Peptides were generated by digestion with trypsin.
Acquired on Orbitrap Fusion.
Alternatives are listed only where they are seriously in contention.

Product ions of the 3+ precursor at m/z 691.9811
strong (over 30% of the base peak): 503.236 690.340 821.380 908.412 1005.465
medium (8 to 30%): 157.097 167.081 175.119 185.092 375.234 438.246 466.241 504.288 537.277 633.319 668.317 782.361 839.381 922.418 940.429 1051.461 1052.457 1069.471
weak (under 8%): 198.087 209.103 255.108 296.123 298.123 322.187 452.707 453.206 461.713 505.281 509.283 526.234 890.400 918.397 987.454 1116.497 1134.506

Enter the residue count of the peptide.
It contains 20 residues.

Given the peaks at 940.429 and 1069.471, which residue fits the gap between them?
Measured gap 129.042 versus residue mass 129.043: a match to glutamate (E).

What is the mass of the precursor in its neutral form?
The calculation (m/z − 1.00728) × 3 returns 2072.921 Da.

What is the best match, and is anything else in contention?
GSALHAMNGTEPSMGEESIR
Match confidence: secure
Other contenders: none in contention

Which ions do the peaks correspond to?
int(PS-CO) 157.097, int(PS-H2O) 167.081, y1 175.119, int(PS) 185.092, b3-H2O 198.087, int(HA) 209.103, int(ALH) 322.187, y3 375.234, a5 438.246, b10-H2O²⁺ 461.713, b5 466.241, y9²⁺ 503.236, a6 509.283, b11-H2O²⁺ 526.234, b6 537.277, y5 633.319, b7 668.317, y6 690.340, b8 782.361, y7 821.380, b9 839.381, y8-H2O 890.400, y8 908.412, b10-H2O 922.418, b10 940.429, y9-H2O 987.454, y9 1005.465, b11-H2O 1051.461, b11-H2O M+1 1052.457, b11 1069.471, y10-H2O 1116.497, y10 1134.506